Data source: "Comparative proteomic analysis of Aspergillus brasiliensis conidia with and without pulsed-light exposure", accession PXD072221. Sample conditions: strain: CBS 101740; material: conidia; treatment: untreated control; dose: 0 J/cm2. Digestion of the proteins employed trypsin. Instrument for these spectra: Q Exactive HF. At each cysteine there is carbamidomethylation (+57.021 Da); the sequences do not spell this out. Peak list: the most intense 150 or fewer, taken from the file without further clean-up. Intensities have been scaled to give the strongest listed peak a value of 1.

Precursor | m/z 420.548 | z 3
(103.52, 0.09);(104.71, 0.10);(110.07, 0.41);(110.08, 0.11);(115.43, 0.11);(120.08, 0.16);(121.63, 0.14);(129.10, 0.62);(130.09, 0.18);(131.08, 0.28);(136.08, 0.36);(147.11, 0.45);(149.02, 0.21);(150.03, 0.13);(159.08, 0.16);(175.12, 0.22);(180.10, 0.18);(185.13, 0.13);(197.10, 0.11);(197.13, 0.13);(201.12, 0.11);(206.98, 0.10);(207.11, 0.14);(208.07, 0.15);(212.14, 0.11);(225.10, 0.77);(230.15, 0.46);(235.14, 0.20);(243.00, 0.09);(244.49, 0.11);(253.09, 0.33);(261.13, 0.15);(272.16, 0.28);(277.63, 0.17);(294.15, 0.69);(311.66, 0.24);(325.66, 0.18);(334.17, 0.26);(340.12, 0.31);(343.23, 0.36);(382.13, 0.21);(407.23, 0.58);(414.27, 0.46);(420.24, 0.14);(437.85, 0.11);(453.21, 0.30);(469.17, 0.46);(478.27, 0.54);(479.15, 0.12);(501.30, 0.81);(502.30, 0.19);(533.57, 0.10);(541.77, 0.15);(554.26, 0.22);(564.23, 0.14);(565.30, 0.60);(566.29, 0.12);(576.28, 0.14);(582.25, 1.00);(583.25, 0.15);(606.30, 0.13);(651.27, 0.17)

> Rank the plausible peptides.
ISHDELSALM(+15.99)K
Match confidence: almost certain, 99%

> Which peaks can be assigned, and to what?
b5 582.25, y5-CH4SO 501.30, y2 294.15, y1-H2O 129.10, y5 565.30, y3 407.23, y4 478.27, y4-CH4SO 414.27, y2-CH4SO 230.15, SHDE internal 469.17, y1 147.11, H immonium 110.07, y3-CH4SO 343.23, SHD internal 340.12, b4 453.21, LSA internal 272.16, a5 554.26, HDE internal 382.13, y5-CH4SO 13C 502.30, y1-NH3 130.09, b5 13C 583.25, b5-H2O 564.23, b2 201.12

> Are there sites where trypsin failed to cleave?
No missed sites.

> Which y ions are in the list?
y1, y2, y3, y4 and y5.

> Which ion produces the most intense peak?
The ion observed at m/z 582.25 is b5. It represents the first 5 residues (ISHDE), charge 1+.

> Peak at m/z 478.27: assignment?
The peak at m/z 478.27 belongs to y4, i.e. the last 4 residues (ALMK), charge 1+.